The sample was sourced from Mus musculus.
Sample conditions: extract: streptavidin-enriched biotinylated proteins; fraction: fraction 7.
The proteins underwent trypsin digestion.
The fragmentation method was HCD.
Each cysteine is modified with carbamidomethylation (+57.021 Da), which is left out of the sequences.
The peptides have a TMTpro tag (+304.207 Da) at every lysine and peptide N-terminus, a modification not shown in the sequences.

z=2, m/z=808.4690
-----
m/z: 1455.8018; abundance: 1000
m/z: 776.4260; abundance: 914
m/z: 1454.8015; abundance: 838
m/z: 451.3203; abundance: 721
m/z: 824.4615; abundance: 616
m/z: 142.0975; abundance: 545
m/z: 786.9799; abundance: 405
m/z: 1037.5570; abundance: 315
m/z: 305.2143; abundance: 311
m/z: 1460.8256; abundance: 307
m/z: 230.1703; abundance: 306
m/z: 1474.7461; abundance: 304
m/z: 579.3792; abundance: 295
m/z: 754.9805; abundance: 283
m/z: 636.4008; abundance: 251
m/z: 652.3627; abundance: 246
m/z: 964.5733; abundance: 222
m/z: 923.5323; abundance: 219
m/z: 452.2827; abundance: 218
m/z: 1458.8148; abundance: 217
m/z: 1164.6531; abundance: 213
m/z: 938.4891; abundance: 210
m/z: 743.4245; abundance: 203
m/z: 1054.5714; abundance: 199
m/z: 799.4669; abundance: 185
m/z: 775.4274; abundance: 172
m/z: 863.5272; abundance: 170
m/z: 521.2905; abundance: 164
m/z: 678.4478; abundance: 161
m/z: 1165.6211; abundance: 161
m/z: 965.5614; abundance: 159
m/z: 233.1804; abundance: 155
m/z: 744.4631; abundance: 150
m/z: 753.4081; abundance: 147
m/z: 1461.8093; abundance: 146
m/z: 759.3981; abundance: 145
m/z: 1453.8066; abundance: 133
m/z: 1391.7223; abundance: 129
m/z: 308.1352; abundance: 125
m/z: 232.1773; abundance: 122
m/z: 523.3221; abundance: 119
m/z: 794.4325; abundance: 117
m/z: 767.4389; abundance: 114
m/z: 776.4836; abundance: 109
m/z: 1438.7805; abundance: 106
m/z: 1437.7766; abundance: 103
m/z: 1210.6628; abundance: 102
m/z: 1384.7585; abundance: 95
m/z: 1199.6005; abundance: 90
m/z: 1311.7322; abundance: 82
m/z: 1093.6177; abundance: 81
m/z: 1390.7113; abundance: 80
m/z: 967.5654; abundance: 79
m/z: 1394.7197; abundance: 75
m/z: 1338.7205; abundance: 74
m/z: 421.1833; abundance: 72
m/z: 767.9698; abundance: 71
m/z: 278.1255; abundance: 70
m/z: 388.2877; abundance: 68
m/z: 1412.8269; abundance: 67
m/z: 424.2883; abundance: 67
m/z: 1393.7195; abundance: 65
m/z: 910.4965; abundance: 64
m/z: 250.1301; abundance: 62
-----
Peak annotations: tag ion 305.2143; a1 424.2883; y1 451.3203; b1 452.2827; b2 523.3221; y2 579.3792; b3 652.3627; y3 678.4478; b4 753.4081; p-H2O++ 799.4669; y5 863.5272; a6 910.4965; b6 938.4891; y6 964.5733; b7 1037.5570; y7 1093.6177; y8 1164.6531; b8 1165.6211
Shortlist:
  FAETGQVQK (0.99)
Elemental formula: C60[13C]14H120N14[15N]4O21
Monoisotopic mass: 1614.9227 Da
Mass error: +0.5 ppm
Matched intensity: 28%
Bonds covered: 7 of 8
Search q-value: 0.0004
Precursor neutral mass: 1614.923 Da
Specificity: one end was not made by the enzyme
Residues whose order the peaks leave open: G5-Q6